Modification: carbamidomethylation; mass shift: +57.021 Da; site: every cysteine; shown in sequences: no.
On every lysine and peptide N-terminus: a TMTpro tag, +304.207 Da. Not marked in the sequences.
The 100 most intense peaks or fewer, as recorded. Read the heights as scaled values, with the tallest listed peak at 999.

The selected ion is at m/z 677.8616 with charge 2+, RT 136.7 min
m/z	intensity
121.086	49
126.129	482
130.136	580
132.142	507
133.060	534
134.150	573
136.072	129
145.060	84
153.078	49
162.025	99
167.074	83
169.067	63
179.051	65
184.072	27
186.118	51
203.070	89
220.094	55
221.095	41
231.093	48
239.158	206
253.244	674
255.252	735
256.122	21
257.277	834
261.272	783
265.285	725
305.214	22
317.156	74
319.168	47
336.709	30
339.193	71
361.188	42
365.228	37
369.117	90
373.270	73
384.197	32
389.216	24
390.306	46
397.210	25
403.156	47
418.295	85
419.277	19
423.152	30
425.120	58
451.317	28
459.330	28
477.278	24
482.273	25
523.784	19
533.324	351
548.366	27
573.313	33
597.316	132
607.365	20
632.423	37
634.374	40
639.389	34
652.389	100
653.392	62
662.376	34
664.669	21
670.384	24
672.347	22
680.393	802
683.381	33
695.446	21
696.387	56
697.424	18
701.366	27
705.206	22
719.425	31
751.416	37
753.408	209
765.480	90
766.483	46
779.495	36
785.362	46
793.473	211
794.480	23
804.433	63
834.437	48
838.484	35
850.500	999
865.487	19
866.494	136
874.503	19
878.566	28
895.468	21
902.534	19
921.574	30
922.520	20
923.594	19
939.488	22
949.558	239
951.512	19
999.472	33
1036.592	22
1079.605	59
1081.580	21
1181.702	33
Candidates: {"LDFIGVEGSN": "98%"}
Modifications: only the fixed ones
Precursor error: -1.1 ppm
Bond coverage: 7 of 9
Neutral mass: 1353.709 Da
Stretches of unproven order: E7-G8, S9-N10
Fragment annotation: [(126.13, "reporter"), (130.14, "reporter"), (132.14, "reporter"), (134.15, "reporter"), (203.07, "y2-NH3"), (220.09, "y2"), (305.21, "intact tag"), (390.31, "a1"), (418.30, "b1"), (533.32, "b2"), (652.39, "a3"), (653.39, "a3 isotope"), (662.38, "b3-H2O"), (680.39, "b3"), (765.48, "a4"), (766.48, "a4 isotope"), (793.47, "b4"), (794.48, "b4 isotope"), (850.50, "b5"), (921.57, "a6"), (949.56, "b6")]

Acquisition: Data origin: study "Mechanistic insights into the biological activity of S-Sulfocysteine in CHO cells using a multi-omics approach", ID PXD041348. Species: Cricetulus griseus. Conditions of this sample: run type: fraction series; strain: CHO-K1 GS; material: cells; extract: tryptic peptides, high pH reversed-phase fraction; fraction: fraction 2. Cleaved with trypsin. Run on timsTOF Pro.